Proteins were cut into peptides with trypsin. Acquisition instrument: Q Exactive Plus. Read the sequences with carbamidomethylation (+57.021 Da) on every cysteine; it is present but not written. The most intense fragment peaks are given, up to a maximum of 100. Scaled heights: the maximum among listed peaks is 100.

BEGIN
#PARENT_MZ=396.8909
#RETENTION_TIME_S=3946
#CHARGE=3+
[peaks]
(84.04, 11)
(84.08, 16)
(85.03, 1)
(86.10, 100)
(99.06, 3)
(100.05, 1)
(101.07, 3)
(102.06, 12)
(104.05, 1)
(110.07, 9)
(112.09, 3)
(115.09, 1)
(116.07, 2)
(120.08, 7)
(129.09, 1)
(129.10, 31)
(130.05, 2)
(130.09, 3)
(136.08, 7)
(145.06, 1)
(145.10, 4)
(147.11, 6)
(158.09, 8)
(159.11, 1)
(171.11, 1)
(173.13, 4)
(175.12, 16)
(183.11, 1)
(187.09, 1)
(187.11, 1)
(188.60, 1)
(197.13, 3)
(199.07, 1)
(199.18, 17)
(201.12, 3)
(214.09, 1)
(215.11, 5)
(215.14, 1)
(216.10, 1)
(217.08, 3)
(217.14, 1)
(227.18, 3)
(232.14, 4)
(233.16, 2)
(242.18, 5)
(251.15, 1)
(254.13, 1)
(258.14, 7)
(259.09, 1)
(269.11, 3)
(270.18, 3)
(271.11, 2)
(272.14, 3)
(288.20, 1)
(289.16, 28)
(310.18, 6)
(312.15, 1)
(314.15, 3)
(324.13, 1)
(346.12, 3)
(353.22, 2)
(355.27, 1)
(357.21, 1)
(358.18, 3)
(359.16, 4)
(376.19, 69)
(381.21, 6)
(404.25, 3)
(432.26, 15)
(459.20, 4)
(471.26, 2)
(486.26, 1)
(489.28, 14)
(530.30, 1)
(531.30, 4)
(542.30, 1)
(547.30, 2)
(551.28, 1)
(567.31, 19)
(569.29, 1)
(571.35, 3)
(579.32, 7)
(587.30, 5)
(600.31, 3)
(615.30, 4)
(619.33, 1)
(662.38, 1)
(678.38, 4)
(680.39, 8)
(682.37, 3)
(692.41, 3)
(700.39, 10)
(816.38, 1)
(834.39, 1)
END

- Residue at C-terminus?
  R (arginine).

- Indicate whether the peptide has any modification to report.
  None to report.

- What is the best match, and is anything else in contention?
  LKLSEELSGGR [0.98]

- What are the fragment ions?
  84.04 imm E-H2O; 84.08 imm K-NH3; 86.10 imm L/I; 102.06 imm E; 112.09 imm R-NH3; 145.06 internal SG; 158.09 y1-NH3+; 173.13 internal LS-CO; 175.12 y1+; 183.11 internal LS-H2O; 188.60 y4++; 199.07 internal SE-H2O; 201.12 internal LS; 215.11 y2-NH3+; 217.08 internal SE; 232.14 y2+; 242.18 b2+; 258.14 internal LSG; 259.09 internal EE; 272.14 y3-NH3+; 289.16 y3+; 346.12 internal SEE; 355.27 b3+; 358.18 y4-H2O+; 359.16 y4-NH3+; 376.19 y4+; 471.26 y5-H2O+; 489.28 y5+; 571.35 b5+; 600.31 y6-H2O+; 682.37 b6-H2O+; 700.39 b6+; 816.38 y8-H2O+; 834.39 y8+

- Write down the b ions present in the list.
  b2, b3, b5 and b6.

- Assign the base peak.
  The annotation at m/z 86.10 is imm L/I, which stands for the immonium ion of leucine or isoleucine.

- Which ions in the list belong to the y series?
  y1, y2, y3, y4, y5 and y8.